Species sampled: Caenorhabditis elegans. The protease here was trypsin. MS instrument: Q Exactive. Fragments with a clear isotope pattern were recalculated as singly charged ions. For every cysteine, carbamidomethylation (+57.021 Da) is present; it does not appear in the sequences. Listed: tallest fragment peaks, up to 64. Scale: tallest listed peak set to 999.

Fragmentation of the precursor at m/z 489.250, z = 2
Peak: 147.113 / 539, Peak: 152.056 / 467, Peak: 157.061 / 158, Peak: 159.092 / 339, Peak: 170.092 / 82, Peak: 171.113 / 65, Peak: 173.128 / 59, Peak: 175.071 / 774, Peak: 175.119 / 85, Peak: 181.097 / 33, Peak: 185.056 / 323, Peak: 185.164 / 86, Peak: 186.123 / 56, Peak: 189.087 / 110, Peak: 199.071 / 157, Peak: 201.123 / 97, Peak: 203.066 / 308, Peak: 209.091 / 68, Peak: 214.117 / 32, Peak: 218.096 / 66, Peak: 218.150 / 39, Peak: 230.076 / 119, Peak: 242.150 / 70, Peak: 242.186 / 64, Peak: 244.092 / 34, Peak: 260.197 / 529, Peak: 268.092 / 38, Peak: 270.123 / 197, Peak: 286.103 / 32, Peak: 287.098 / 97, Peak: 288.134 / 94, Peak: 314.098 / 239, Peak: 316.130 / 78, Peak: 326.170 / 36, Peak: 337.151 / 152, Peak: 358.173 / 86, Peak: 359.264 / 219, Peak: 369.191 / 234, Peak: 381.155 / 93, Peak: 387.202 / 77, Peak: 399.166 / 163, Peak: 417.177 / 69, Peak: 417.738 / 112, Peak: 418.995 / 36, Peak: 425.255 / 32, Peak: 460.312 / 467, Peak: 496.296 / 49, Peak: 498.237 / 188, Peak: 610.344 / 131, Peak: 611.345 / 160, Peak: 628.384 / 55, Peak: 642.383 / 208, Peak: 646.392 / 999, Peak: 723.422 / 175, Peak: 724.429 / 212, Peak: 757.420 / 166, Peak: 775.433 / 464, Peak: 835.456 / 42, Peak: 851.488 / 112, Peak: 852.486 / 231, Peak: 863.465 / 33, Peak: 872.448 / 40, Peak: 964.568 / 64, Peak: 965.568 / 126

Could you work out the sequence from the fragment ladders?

In neutral form, the 2+ precursor at m/z 489.250 has a mass of 976.485 Da.

y ions read from the C-terminal end; the starting point is water plus a proton (19.018):
y1 147.113: +128.095 = K
y2 260.197: +113.084 = L/I
y3 359.264: +99.067 = V
y4 460.312: +101.048 = T
y5 646.392: +186.080 = W
y6 775.433: +129.041 = E
What remains between the final y ion and the whole peptide (MH+)? 202.06 = possibly A + M, or D + S

What the steps support is [202.06]EWTVLK; they leave the rest open. Each L may be isoleucine.

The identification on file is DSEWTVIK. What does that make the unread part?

202.06: DS, 202.059 by calculation
The whole peptide comes to 976.487 Da, against 976.485 measured.

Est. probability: 99%
Peaks accounted for: y1 at 147.113, y2 at 260.197, y3 at 359.264, y4 at 460.312, y5 at 646.392, y6 at 775.433, b2 at 203.066, y2-H2O at 242.186, y5-H2O at 628.384, y6-H2O at 757.420, b2-H2O at 185.056, b3-H2O at 314.098, a2 at 175.071, int. TV-CO at 173.128, int. TV at 201.123, int. WT-H2O at 270.123, int. WT at 288.134, int. EW at 316.130, int. WTV-H2O at 369.191, int. WTV at 387.202, int. EWT-H2O at 399.166, int. EWT at 417.177, imm W at 159.092